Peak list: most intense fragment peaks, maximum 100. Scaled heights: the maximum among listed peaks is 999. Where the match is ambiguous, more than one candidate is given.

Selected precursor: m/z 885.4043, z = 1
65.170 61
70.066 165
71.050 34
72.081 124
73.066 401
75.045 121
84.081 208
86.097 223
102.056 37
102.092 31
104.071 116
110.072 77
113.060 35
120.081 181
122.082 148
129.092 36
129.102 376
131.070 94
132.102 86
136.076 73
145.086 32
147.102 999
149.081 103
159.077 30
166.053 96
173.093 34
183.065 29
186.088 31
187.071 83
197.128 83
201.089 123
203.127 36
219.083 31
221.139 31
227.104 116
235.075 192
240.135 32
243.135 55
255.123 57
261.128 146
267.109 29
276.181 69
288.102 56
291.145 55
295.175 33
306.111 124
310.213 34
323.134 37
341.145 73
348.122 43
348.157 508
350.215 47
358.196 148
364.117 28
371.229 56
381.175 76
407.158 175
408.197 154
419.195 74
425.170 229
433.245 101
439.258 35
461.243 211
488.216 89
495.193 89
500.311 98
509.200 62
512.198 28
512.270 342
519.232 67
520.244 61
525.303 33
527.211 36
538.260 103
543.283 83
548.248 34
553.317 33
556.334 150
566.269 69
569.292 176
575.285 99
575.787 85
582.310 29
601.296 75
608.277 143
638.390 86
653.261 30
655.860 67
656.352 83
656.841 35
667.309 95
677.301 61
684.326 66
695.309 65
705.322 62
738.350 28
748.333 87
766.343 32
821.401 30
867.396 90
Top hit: AEFIM(+15.99)SAT
Certainty: 99%
Could also be: nothing close
Modified residues: oxidation on M5 | Chemical formula: C38H60N8O14S | Intensity explained: 29% | Protein's organism: Homo sapiens | Precursor neutral mass: 884.397 Da
Annotation:
* 348.157 = b3
* 425.170 = y4
* 86.097 = imm. L/I
* 461.243 = b4
* 120.081 = imm. F
* 407.158 = y4-H2O
* 408.197 = FIM(+15.99) internal
* 608.277 = b5
* 306.111 = M(+15.99)SA internal
* 201.089 = b2
* 538.260 = y5
* 433.245 = a4
* 667.309 = y6-H2O
* 867.396 = precursor-H2O
* 748.333 = b7-H2O
* 419.195 = IM(+15.99)SA internal
* 695.309 = b6
* 677.301 = b6-H2O
* 520.244 = y5-H2O
* 288.102 = M(+15.99)SA-H2O internal
* 102.056 = imm. E
* 173.093 = a2
* 766.343 = b7
* 821.401 = precursor-CH4SO
* 738.350 = a7

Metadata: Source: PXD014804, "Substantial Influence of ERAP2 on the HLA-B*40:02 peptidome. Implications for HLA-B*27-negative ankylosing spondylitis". The sample under study is from Homo sapiens. Experimental condition: strain: HMy2.C1R transfected with HLA-B*40:02; material: B lymphoblastoid cells; extract: HLA class I-bound peptides (W6/32 immunoaffinity, acid elution). The peptides were analyzed without enzymatic digestion. Spectra were recorded on Q Exactive using HCD fragmentation.